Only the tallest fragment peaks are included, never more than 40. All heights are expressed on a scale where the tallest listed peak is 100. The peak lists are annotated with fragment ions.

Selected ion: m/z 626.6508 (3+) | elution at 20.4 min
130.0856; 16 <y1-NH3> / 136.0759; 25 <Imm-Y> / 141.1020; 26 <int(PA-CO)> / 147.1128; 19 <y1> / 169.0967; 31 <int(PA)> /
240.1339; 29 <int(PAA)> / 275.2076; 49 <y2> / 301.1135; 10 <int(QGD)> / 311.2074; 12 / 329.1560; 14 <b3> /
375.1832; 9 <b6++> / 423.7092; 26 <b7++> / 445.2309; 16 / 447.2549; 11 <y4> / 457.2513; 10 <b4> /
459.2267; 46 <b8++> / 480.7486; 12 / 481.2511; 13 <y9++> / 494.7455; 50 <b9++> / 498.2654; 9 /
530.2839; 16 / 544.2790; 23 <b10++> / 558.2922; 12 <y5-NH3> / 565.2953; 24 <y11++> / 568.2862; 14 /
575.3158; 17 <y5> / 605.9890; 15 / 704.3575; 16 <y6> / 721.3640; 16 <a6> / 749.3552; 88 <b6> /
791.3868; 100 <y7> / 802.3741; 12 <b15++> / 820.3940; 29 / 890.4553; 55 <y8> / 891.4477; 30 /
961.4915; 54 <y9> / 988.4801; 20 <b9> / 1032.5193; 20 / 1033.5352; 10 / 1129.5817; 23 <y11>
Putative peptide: GRDKYEPAAVSEQGDKK [99%]
Formula: C79H128N24O29
Monoisotopic mass: 1876.9279 Da
Precursor error: +1.4 ppm
Cleavages seen: 12 of 16
Protein match: Sodium/potassium-transporting ATPase subunit alpha-1 (ATP1A1, P05023)
Position in protein: 6-22
Order taken from the database: G1-D3, Y5-E6, G14-D15

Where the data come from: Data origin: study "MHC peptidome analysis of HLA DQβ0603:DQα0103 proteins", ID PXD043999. Species of origin: Homo sapiens. Recorded for this sample: material: EBV-transformed B cell line, HLA-DQ peptidome. The peptides were measured without protease digestion. Recorded with HCD fragmentation (instrument: Q Exactive).